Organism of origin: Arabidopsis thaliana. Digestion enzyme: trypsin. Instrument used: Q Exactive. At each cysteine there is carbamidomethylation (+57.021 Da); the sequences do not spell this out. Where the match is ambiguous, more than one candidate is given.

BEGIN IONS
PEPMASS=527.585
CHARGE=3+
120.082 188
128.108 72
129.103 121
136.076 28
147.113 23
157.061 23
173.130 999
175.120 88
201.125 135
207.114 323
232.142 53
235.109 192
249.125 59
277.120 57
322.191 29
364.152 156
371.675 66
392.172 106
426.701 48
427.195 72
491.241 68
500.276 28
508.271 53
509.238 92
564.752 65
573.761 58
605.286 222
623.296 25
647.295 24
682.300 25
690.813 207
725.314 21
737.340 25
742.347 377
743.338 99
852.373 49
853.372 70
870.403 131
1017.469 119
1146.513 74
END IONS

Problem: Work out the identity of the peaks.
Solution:
175.120,y1
232.142,y2
392.172,y3
491.241,y4
605.286,y5
742.347,y6
371.675,y6(2+)
870.403,y7
1017.469,y8
509.238,y8(2+)
1146.513,y9
573.761,y9(2+)
647.295,y10(2+)
690.813,y11(2+)
201.125,b2
725.314,y6-NH3
853.372,y7-NH3
427.195,y7-NH3(2+)
564.752,y9-H2O(2+)
682.300,y11-NH3(2+)
173.130,a2
207.114,internal-SF-CO
235.109,internal-SF
249.125,internal-FE-CO
277.120,internal-FE
364.152,internal-SFE
120.082,immonium F

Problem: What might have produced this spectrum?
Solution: TVSFEFQHNVCGR
Match confidence: 99%

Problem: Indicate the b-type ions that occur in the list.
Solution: b2.

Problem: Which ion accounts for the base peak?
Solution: m/z 173.130 is identified as a2, representing the first 2 residues (TV), charge 1+, minus CO.